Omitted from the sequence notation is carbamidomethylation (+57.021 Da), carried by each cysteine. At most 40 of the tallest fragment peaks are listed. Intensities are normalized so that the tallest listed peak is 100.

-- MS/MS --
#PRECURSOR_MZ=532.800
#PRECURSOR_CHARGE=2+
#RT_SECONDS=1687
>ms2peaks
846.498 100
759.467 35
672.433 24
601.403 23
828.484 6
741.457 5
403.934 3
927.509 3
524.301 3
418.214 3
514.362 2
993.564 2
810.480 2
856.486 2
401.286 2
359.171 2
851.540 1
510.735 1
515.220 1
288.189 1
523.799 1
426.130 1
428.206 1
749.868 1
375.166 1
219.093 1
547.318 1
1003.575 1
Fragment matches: b4-H2O = 375.166, y3 = 401.286, y4 = 514.362, p-H2O 2+ = 523.799, p-NH3 2+ = 524.301, y5 = 601.403, y6 = 672.433, y7-H2O = 741.457, y7 = 759.467, y8-H2O = 828.484, y8 = 846.498, y9 = 993.564
Peptide: AFSSASIILR
Certainty: secure
Mods: none | Monoisotopic mass: 1063.6026 Da | Share of listed intensity explained: 89% | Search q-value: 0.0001 | Protein match: T-complex protein 1 subunit alpha (PDIGIT_LOCUS1737, A0A9W4XKS5) | Residues: 378-387 | Precursor neutral mass: 1063.585 Da

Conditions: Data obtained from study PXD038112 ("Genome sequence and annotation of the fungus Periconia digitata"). The sample originates from Periconia digitata. Sample conditions: strain: Y3 (CNCM I-4278); material: mycelium. Protease: trypsin. Run on timsTOF Pro.